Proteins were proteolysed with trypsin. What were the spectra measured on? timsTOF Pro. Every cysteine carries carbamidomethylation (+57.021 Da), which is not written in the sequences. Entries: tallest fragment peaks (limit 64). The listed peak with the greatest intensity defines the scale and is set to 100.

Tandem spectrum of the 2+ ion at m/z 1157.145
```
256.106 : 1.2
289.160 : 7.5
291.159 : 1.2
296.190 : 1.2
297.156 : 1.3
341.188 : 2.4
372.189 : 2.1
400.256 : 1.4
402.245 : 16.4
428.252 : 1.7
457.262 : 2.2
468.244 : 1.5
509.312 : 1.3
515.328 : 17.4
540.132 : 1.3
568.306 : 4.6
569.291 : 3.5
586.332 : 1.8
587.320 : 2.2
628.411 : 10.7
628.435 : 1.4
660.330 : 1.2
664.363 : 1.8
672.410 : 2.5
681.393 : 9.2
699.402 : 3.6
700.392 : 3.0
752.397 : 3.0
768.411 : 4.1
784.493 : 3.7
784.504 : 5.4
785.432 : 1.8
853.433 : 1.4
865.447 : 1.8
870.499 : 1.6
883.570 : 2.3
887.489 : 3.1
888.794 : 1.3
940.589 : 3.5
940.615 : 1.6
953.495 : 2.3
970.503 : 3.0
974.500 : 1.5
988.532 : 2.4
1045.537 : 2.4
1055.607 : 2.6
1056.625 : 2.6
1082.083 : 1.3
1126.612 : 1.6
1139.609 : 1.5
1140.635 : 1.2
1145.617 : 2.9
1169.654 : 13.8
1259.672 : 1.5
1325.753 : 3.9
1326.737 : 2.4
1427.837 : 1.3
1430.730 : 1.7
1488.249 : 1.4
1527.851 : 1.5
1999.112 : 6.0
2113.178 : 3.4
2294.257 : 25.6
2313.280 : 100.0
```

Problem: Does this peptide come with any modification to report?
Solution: No, none.

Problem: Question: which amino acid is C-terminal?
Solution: The residue is arginine (R).

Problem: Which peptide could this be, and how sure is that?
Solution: VTNLGTLSTTGVNDGVGVLIIGGR - 99%

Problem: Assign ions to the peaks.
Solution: 289.160 -> y_3, 297.156 -> b_3-H2O, 372.189 -> int. TGVN, 400.256 -> a_4, 402.245 -> y_4, 428.252 -> b_4, 468.244 -> b_5-NH3, 515.328 -> y_5, 568.306 -> b_6-H2O, 569.291 -> b_6-NH3, 628.411 -> y_6, 681.393 -> b_7-H2O, 699.402 -> b_7, 768.411 -> b_8-H2O, 784.504 -> y_8, 883.570 -> y_9, 887.489 -> b_9, 940.589 -> y_10, 970.503 -> b_10-H2O, 988.532 -> b_10, 1045.537 -> b_11, 1055.607 -> y_11, 1126.612 -> b_12-H2O, 1169.654 -> y_12, 1325.753 -> y_14, 1430.730 -> b_15, 1527.851 -> y_16, 1999.112 -> y_21, 2113.178 -> y_22, 2313.280 -> p

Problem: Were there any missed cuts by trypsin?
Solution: There are none.

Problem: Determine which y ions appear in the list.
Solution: y3, y4, y5, y6, y8, y9, y10, y11, y12, y14, y16, y21 and y22.